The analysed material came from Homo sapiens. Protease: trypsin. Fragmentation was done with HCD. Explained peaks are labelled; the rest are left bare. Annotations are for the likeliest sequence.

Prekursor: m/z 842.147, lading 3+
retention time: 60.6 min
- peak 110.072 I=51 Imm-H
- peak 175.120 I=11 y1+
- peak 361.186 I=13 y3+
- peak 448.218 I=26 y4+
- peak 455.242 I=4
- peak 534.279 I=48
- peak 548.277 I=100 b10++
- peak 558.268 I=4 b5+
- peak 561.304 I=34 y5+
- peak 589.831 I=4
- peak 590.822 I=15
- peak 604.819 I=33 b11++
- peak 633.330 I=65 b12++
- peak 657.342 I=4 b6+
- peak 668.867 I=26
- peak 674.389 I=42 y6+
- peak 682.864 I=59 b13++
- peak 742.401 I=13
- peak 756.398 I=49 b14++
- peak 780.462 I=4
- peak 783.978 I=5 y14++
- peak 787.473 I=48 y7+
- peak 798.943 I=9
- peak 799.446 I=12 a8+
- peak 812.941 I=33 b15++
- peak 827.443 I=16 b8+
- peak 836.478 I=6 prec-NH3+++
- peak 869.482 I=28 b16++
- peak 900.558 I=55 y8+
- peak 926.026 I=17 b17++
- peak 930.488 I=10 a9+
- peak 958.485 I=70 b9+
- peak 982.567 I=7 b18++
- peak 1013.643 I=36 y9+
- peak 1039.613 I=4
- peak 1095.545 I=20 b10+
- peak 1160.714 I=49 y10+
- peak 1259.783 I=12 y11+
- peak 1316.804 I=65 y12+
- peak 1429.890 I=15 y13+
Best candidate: ADQSRVGLMHIGVFILLLLSGER
Probability: 0.99
Modifications: none
Calculated monoisotopic mass: 2523.3995 Da
Share of listed intensity explained: 89%
Protein's organism: Homo sapiens
Residues whose order the peaks leave open: A1-R5, G7-L8, G21-E22